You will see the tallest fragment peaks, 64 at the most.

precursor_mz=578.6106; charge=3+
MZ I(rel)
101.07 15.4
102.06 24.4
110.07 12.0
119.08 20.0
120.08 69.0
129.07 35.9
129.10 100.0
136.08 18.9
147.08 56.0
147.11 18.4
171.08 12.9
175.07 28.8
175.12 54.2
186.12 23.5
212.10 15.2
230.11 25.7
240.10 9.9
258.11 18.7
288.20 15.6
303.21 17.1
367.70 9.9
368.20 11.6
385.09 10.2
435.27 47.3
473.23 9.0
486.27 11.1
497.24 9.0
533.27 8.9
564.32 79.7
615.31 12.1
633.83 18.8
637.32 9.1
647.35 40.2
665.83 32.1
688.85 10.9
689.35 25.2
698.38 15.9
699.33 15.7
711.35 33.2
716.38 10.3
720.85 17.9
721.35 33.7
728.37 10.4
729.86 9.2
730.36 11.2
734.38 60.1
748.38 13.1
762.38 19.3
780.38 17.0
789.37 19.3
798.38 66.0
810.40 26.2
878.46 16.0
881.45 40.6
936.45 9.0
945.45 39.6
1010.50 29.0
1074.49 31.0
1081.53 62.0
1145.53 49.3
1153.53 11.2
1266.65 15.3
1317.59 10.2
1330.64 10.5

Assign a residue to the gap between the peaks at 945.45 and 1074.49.
The gap is 129.04, which matches glutamate (E), residue mass 129.04.

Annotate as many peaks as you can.
y1 +R = 175.12 | y2 +L = 288.20 | y3 +F = 435.27 | y4 +E = 564.32 | y5 +M[Oxidation] = 711.35 | y6 +S = 798.38 | y7 +F = 945.45 | y7²⁺ = 473.23 | y8 +E = 1074.49 | y9 +A = 1145.53 | y10²⁺ +K = 637.32 | y11 +G = 1330.64 | y11²⁺ = 665.83 | y12²⁺ +Q = 729.86 | b2 +SS = 175.07 | b8 = 789.37 | b9 +F = 936.45 | y5-CH4SO = 647.35 | y6-CH4SO = 734.38 | y7-CH4SO = 881.45 | y8-CH4SO = 1010.50 | y9-CH4SO = 1081.53 | y11-CH4SO = 1266.65 | y11-CH4SO²⁺ = 633.83 | y12-H2O²⁺ = 720.85 | y12-NH3²⁺ = 721.35 | b3-H2O = 258.11 | a2 = 147.08 | int GK = 186.12 | int TQ-H2O = 212.10 | int TQ = 230.11 | imm(Q) = 101.07 | imm(E) = 102.06 | imm(F) = 120.08 | y12²⁺+i = 730.36

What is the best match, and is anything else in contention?
SSTQGKAEFSM[Oxidation]EFLR
How sure: 99%

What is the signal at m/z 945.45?
It is y7 at m/z 945.45: the last 7 residues (FSMEFLR), charge 1+.

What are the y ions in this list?
y1, y2, y3, y4, y5, y6, y7, y8, y9, y10, y11 and y12.

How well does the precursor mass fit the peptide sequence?
Compared with the calculated m/z (578.6103), the error amounts to +0.5 ppm.